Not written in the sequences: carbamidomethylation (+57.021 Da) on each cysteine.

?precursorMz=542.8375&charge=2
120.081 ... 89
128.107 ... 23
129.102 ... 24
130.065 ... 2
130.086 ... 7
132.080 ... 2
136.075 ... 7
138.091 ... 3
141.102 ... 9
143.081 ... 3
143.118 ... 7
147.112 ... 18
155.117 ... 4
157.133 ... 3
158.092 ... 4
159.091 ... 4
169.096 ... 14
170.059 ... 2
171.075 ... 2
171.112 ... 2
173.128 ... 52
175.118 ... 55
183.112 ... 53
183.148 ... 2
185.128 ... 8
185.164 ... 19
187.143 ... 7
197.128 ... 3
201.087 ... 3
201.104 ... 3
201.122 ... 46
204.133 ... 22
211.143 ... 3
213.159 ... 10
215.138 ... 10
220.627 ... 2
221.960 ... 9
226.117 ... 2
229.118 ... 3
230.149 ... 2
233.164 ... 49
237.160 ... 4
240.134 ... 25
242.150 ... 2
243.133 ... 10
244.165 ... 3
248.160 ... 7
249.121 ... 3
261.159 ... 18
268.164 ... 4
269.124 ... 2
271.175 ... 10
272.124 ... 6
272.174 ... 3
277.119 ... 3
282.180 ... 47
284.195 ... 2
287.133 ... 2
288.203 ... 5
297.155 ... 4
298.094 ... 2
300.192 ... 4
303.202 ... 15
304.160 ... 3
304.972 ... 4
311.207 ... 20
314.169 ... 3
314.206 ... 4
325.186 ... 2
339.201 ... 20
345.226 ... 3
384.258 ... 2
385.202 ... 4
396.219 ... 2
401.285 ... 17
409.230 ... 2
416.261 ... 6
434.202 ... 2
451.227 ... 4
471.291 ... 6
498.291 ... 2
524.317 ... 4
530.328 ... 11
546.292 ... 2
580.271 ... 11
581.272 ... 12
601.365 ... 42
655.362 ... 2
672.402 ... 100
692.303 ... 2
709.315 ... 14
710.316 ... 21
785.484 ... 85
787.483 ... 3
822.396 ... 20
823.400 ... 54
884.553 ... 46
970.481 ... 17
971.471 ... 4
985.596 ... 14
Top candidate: VTVLAAELLR
Reliability: 0.99
Precursor mass error: -4.4 ppm; Intensity explained: 50%; Organism: Mus musculus; Measured neutral mass: 1083.660 Da; Cleavage: one end was not made by the enzyme; Stretches of unproven order: none
Peaks accounted for: y1 (175.12), y2 (288.20), y3 (401.29), y4 (530.33), y5 (601.37), y6 (672.40), y7 (785.48), y8 (884.55), y9 (985.60), b2 (201.12), b3 (300.19), y1-NH3 (158.09), y2-NH3 (271.18), y3-NH3 (384.26), b2-H2O (183.11), b3-H2O (282.18), a2 (173.13), int AA (143.08), int LA-CO (157.13), int LA (185.13), int VL-CO (185.16), int AE (201.09), int VL (213.16), int EL-CO (215.14), int EL (243.13), int AAE (272.12), int VLA (284.20), int AEL (314.17), int TVL (314.21)

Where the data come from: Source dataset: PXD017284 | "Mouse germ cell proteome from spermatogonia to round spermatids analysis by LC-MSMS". Species sampled: Mus musculus. The sample: material: male germ cells; fraction: fraction 1. enzyme=trypsin. The peptide ions were fragmented by HCD; the mass spectrometer was Q Exactive HF.